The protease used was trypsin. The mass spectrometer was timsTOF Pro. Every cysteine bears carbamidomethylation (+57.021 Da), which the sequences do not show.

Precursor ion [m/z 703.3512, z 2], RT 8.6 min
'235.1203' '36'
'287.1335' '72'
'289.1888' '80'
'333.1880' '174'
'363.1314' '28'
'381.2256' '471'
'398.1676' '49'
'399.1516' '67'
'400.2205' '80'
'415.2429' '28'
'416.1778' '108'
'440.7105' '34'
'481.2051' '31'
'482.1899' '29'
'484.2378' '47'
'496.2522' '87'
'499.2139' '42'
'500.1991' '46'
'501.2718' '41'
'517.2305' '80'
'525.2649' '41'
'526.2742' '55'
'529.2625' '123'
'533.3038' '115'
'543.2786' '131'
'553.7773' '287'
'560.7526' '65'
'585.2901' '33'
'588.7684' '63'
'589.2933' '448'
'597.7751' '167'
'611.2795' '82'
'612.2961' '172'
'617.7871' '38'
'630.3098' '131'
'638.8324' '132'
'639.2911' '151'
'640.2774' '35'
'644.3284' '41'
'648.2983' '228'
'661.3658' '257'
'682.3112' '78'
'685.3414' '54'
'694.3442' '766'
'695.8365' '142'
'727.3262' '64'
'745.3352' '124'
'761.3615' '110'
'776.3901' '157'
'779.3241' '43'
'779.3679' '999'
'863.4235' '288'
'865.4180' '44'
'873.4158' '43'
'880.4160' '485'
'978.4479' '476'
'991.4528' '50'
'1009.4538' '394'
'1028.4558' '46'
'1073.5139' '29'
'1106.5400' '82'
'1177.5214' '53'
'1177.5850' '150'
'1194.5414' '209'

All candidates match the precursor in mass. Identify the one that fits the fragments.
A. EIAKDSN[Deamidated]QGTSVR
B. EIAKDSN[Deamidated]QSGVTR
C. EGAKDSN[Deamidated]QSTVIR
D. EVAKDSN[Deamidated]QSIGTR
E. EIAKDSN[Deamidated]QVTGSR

D

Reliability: 99%
Fragment assignments: 333.1880: y3, 525.2649: b5-H2O, 533.3038: y5, 543.2786: b5, 553.7773: y10^2, 589.2933: y11^2, 612.2961: b6-H2O, 630.3098: b6, 638.8324: y12^2, 644.3284: y6-NH3, 661.3658: y6, 694.3442: precursor-H2O^2, 727.3262: b7-H2O, 745.3352: b7, 776.3901: y7, 863.4235: y8, 978.4479: y9, 1073.5139: b10, 1106.5400: y10, 1177.5850: y11